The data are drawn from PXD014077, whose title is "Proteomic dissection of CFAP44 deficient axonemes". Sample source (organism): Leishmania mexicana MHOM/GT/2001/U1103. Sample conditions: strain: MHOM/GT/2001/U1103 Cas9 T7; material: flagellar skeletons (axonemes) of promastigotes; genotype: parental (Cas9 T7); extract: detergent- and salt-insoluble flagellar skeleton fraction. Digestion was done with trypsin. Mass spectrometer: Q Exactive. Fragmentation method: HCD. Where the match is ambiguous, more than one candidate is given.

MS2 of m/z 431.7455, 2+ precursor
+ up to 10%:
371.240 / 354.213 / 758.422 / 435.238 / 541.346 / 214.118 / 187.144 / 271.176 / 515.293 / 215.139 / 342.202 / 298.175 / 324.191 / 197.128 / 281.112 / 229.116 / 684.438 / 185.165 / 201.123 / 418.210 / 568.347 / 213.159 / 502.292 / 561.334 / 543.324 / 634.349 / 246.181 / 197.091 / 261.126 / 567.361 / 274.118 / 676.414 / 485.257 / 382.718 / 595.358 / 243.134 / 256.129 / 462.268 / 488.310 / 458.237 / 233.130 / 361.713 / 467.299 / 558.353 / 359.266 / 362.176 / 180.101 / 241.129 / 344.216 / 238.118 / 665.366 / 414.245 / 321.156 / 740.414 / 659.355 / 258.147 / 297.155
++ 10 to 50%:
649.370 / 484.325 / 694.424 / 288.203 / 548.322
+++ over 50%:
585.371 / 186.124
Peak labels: a2 (186.124) | b2-NH3 (197.091) | b2 (214.118) | y2-NH3 (271.176) | y2 (288.203) | b3-H2O (297.155) | internal-TLM(ox) (362.176) | y3-CH4SO (371.240) | y3-NH3 (418.210) | y3 (435.238) | y4-CH4SO (484.325) | y4 (548.322) | y5-CH4SO (585.371) | y5 (649.370) | y6-CH4SO (684.438)
Top hit: NVTLM(ox)LR - high
Modified residues: oxidation on M5 | Monoisotopic mass: 861.4742 Da | Bonds covered: 4 of 6 | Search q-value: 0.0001 | Protein's organism: Leishmania mexicana | Precursor neutral mass: 861.476 Da | Residues the ladder does not order: N1-V2, L6-R7